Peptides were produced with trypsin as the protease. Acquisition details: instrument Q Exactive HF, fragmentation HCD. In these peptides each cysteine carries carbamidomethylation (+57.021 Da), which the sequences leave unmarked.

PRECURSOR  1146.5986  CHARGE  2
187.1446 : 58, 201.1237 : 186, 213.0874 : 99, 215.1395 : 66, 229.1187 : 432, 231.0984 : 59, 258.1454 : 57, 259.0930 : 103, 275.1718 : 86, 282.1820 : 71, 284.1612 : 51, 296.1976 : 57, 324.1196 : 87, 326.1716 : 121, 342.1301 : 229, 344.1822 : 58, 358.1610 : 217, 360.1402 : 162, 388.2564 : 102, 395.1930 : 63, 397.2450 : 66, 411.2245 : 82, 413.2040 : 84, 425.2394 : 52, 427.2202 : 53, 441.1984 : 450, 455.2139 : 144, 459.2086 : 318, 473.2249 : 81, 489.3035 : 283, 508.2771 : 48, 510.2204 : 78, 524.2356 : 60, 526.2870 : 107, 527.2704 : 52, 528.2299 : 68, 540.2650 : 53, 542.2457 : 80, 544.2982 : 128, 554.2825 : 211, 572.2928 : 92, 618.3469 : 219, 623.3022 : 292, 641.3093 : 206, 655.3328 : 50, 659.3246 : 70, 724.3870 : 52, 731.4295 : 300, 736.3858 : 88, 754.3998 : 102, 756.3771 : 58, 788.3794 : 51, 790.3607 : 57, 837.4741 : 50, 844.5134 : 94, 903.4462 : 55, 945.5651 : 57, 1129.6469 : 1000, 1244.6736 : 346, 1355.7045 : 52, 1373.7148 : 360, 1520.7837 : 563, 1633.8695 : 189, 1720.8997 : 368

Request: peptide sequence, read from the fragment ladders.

Converting the precursor at m/z 1146.5986 (2+) to neutral mass gives 2291.183 Da.

y ions, from the C-terminus, starting at water plus a proton (19.018):
y2 275.1718: +256.1540 = a gap that fits K + Q (order open)
y3 388.2564: +113.0846 = L/I
y4 489.3035: +101.0471 = T
y5 618.3469: +129.0434 = E
y6 731.4295: +113.0826 = L/I
y7 844.5134: +113.0839 = L/I
y8 945.5651: +101.0517 = T
y10 1129.6469: +184.0818 = a gap that fits P + S (order open)
y11 1244.6736: +115.0267 = D
y12 1373.7148: +129.0412 = E
y13 1520.7837: +147.0689 = F
y14 1633.8695: +113.0858 = L/I
y15 1720.8997: +87.0302 = S
Remainder from the last y ion to MH+: 571.29 = a gap, left open

The b ions, taken from the N-terminus, build up from a proton (1.007):
b2 229.1187: +228.1114 = a gap that fits D + L/I, or E + V, or M + P (order open)
b3 358.1610: +129.0423 = E
b4 459.2086: +101.0476 = T
b5 572.2928: +113.0842 = L/I
b6 659.3246: +87.0318 = S

From these steps alone: [228.1114]ETLSLFED[184.0818]TLLETL[256.1540]. L is written for L/I.

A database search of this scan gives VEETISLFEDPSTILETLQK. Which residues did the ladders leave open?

228.1114 = VE (calculated 228.111)
184.0818 = PS (calculated 184.085)
256.1540 = QK (calculated 256.154)
Whole peptide: calculated 2291.178 Da, measured 2291.183.

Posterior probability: 0.99
Peak annotations: 187.1446 (internal-TI-CO), 201.1237 (a2), 213.0874 (internal-DP), 215.1395 (internal-TI), 229.1187 (b2), 231.0984 (internal-ET), 258.1454 (y2-NH3), 259.0930 (internal-EE), 275.1718 (y2), 324.1196 (internal-EDP-H2O), 326.1716 (internal-ETI-H2O), 342.1301 (internal-EDP), 344.1822 (internal-ETI), 358.1610 (b3), 360.1402 (internal-EET), 388.2564 (y3), 441.1984 (b4-H2O), 459.2086 (b4), 473.2249 (internal-EETI), 489.3035 (y4), 544.2982 (a5), 554.2825 (b5-H2O), 572.2928 (b5), 618.3469 (y5), 641.3093 (b6-H2O), 659.3246 (b6), 731.4295 (y6), 754.3998 (b7-H2O), 844.5134 (y7), 945.5651 (y8), 1129.6469 (y10), 1244.6736 (y11), 1355.7045 (y12-H2O), 1373.7148 (y12), 1520.7837 (y13), 1633.8695 (y14), 1720.8997 (y15)